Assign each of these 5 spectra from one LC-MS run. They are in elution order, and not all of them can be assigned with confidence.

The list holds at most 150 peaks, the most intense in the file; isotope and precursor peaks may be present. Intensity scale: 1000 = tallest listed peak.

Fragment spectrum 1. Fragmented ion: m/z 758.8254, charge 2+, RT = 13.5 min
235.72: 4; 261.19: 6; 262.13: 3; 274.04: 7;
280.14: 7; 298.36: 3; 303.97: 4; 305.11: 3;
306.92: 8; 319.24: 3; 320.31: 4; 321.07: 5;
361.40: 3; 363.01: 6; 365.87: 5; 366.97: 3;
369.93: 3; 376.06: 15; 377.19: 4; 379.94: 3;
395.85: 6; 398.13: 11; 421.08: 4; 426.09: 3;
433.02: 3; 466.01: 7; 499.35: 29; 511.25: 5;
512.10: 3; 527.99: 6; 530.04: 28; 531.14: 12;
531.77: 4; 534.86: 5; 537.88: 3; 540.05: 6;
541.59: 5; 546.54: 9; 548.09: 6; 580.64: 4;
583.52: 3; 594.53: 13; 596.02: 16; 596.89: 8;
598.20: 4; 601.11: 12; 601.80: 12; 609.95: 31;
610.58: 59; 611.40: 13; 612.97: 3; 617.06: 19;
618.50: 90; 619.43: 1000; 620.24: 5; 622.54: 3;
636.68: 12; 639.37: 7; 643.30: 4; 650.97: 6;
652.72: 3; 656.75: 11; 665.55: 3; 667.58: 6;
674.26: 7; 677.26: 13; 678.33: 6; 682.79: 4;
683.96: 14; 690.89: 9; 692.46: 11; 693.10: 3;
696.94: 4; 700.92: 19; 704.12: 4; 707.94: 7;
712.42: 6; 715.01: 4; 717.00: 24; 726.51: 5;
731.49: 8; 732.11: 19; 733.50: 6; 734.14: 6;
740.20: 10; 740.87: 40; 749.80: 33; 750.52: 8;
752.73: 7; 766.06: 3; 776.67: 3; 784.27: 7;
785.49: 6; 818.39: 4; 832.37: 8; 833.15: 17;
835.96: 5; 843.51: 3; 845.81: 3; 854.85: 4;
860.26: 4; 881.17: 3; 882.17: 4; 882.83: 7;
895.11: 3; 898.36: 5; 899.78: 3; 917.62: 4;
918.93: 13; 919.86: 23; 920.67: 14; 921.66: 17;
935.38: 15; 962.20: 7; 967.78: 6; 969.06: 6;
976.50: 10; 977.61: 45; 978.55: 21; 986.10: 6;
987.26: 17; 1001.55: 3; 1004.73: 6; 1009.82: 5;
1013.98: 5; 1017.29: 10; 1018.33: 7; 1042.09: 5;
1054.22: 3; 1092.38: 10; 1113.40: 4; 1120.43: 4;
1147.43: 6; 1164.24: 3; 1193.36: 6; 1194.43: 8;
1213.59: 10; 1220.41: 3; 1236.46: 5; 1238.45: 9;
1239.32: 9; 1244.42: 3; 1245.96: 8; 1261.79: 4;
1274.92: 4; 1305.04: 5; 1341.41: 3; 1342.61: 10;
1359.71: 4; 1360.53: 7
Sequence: YDPYGSTN[+0.9840]SPEER isolated at M+1 - very weak, 30%; else YDPYGSTNSPEER isolated at M+2 - very weak, 30%; else none of these - weak, 40%
Either deamidation, or the instrument picked a heavier isotope.
Ions assigned (first sequence):
530.04  y4
619.43  y11²⁺
609.95  y11-H2O²⁺
531.14  y4 isotope

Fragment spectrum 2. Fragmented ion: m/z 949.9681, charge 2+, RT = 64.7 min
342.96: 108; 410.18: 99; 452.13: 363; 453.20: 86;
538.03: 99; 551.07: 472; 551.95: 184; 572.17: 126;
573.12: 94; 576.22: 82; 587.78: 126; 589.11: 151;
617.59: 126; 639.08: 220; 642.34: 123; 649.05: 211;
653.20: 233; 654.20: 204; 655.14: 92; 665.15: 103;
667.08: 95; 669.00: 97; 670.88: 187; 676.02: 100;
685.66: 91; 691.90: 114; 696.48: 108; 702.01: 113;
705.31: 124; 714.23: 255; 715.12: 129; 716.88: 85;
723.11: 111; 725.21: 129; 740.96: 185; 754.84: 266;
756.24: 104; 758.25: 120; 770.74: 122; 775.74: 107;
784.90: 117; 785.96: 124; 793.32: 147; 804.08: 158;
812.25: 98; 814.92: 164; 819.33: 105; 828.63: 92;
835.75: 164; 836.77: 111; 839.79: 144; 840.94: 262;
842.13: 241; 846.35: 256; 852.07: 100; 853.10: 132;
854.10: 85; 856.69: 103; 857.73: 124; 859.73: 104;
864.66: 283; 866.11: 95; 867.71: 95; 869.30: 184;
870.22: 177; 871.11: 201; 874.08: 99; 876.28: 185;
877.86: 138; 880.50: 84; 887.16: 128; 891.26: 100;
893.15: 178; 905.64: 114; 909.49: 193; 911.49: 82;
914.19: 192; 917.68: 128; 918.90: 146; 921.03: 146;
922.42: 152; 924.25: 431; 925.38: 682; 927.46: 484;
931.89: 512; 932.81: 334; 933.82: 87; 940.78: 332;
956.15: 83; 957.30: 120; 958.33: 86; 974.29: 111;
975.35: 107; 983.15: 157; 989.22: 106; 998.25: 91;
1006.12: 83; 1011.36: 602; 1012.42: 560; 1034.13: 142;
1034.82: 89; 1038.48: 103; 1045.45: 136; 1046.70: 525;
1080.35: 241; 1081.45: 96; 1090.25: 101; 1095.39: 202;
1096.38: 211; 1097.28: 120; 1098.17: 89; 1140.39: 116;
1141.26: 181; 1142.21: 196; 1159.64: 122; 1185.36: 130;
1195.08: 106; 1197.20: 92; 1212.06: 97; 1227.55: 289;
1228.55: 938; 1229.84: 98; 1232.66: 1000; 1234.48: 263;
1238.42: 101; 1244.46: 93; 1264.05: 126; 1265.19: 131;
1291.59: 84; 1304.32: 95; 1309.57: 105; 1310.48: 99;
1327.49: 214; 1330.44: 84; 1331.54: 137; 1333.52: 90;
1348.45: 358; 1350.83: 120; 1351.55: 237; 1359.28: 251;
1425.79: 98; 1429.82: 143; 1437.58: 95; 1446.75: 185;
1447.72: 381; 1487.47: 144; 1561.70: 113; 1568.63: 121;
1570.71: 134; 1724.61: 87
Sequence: NTINEVSESPLYVNYR isolated at M+1 - strong, 95%
Calculated monoisotopic mass: 1896.9218 Da
Ions assigned:
452.13  y3
551.07  y4
714.23  y5
924.25  y7
1011.36  y8
1140.39  y9
1227.55  y10
572.17  b5
758.25  b7
887.16  b8
974.29  b9
653.20  b6-H2O
869.30  b8-H2O
957.30  b9-NH3
453.20  y3 isotope
551.95  y4 isotope
715.12  y5 isotope
958.33  b9-NH3 isotope

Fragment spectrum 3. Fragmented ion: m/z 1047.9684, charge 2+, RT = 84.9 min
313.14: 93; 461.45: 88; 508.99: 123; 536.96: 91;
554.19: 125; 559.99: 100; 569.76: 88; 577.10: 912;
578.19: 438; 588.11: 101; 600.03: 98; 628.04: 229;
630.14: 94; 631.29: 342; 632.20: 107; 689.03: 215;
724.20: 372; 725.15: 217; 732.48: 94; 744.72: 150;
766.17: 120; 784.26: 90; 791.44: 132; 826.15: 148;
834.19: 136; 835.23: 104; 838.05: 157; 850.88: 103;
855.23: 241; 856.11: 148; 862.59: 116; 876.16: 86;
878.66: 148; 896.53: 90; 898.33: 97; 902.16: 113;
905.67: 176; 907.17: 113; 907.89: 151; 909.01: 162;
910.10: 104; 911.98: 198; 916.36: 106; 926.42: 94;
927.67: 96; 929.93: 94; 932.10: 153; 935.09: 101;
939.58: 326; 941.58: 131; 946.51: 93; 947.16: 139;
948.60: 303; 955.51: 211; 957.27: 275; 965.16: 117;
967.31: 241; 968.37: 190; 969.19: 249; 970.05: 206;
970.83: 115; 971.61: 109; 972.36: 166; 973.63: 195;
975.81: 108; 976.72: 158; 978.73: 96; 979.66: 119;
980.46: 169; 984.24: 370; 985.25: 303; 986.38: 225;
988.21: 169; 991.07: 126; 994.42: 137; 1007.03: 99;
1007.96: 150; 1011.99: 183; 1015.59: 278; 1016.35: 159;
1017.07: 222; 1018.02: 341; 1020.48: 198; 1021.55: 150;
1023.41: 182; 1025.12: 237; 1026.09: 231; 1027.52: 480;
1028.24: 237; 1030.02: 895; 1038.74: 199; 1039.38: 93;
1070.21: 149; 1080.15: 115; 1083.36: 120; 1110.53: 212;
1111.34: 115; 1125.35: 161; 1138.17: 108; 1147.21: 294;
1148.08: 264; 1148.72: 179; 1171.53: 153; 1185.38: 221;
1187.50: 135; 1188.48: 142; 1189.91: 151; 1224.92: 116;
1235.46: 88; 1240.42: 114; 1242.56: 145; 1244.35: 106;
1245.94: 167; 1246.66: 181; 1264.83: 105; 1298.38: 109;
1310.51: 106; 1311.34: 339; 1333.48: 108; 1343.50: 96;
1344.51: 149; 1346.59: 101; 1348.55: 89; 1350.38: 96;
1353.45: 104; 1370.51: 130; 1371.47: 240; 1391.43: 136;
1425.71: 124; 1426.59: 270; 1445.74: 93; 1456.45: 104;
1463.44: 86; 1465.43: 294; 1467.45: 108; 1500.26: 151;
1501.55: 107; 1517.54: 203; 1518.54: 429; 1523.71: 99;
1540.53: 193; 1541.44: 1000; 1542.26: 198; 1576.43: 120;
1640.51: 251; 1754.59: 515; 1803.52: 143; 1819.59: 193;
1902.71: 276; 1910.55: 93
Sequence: IAGVNVDDYYEMM[+15.9949]PGFEK isolated at M+1 - strong, 95%
Calculated monoisotopic mass: 2092.9122 Da
Ions assigned:
577.10  y5
724.20  y6
855.23  y7
984.24  y8
1310.51  y10
1540.53  y12
554.19  b6
784.26  b8
1370.51  b12
1517.54  b13
766.17  b8-H2O
1353.45  b12-NH3
578.19  y5 isotope
725.15  y6 isotope
856.11  y7 isotope

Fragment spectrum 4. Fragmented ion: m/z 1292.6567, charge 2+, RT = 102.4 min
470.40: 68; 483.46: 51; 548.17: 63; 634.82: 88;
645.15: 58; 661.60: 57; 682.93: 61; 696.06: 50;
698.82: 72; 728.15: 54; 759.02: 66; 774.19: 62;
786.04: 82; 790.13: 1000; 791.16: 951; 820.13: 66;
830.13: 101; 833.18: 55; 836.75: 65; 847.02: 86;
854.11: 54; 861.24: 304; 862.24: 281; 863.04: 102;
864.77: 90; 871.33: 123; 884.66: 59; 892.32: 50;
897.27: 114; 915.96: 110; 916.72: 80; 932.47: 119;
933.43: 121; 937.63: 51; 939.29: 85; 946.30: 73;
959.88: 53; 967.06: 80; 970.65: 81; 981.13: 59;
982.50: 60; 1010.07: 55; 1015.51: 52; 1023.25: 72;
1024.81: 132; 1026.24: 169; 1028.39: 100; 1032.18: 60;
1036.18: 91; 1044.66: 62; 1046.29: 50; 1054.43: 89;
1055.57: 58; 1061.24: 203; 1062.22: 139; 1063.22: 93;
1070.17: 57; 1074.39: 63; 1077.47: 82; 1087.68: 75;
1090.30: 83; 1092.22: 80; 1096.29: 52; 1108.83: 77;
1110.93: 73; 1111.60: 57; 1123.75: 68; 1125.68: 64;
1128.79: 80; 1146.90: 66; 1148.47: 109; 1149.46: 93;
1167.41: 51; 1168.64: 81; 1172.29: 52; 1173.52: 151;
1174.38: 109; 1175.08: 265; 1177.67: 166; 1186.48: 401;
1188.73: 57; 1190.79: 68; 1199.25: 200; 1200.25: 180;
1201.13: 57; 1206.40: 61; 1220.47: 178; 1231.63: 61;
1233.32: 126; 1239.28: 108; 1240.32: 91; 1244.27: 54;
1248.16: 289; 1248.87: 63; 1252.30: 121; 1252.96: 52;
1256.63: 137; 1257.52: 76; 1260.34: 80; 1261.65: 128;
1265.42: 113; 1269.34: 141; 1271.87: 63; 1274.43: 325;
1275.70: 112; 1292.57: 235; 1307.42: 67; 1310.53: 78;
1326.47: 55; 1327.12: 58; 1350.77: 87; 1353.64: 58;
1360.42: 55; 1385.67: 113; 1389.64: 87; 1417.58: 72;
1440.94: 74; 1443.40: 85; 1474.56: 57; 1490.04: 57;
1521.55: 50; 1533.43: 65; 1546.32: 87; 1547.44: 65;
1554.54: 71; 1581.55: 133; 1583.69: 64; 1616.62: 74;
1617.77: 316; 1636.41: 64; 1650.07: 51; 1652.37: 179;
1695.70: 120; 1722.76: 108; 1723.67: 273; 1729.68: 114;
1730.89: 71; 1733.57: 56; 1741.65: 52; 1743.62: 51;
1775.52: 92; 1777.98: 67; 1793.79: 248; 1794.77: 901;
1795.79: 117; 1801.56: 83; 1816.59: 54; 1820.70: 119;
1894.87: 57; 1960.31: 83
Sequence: LVPTDVSAALAEQN[+0.9840]IEAAPGQFGER - weak, 60%; else LVPTDVSAALAEQ[+0.9840]NIEAAPGQFGER - very weak, 10%; else LVPTDVSAALAEQNIEAAPGQ[+0.9840]FGER - very weak, 5%; else none of these - very weak, 25%
Ions assigned (first sequence):
790.13  y7
861.24  y8
932.47  y9
1061.24  y10
1417.58  y13
1546.32  y14
1617.77  y15
1801.56  y17
1186.48  y23²⁺
1167.41  b12
1723.67  b17
1794.77  b18
939.29  a10
1062.22  y10 isotope
1547.44  y14 isotope
1795.79  b18 isotope

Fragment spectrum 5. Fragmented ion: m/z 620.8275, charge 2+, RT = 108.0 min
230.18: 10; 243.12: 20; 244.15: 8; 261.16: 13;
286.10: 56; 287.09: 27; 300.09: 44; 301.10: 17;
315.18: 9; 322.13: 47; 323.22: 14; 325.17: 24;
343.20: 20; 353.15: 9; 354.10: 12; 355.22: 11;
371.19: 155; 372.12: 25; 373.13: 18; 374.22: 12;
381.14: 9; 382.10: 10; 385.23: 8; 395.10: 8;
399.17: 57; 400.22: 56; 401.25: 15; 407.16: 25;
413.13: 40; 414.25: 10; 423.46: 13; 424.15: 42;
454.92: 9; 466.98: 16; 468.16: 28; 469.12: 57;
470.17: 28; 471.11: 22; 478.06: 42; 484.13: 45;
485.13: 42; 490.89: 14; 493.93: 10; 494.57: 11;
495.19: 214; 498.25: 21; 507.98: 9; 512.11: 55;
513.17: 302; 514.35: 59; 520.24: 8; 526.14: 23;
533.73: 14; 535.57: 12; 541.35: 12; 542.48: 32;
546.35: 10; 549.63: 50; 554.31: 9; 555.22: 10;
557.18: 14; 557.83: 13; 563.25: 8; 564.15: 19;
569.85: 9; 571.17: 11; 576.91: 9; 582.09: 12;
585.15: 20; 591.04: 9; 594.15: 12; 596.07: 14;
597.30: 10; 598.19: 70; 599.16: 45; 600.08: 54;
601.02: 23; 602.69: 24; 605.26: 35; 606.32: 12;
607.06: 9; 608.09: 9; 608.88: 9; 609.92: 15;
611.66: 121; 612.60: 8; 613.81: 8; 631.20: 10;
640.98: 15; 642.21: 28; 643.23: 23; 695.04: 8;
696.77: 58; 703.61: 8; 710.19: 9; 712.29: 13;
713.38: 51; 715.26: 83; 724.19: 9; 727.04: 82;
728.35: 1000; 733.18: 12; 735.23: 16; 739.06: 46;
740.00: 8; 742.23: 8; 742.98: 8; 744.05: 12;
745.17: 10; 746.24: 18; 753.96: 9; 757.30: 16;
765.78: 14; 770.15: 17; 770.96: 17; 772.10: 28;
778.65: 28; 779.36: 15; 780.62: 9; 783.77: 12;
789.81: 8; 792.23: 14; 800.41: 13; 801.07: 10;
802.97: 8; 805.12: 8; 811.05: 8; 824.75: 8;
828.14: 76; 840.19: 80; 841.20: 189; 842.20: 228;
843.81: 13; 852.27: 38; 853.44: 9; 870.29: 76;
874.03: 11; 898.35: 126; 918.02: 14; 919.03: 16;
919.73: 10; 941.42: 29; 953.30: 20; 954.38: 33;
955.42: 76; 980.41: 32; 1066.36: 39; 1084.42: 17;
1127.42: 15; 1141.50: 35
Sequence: VGEILEEFFR isolated at M+2 - strong, 85%; else none of these - very weak, 15%
Calculated monoisotopic mass: 1237.6343 Da
Ions assigned:
322.13  y2
469.12  y3
598.19  y4
727.04  y5
840.19  y6
286.10  b3
399.17  b4
512.11  b5
495.19  b5-NH3
371.19  a4
611.66  precursor-NH3²⁺

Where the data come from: Protein digestion was performed with trypsin. The instrument in this experiment was Orbitrap Fusion Lumos; ions were fragmented by CID. The fragment scans are low resolution (about ±0.5 m/z).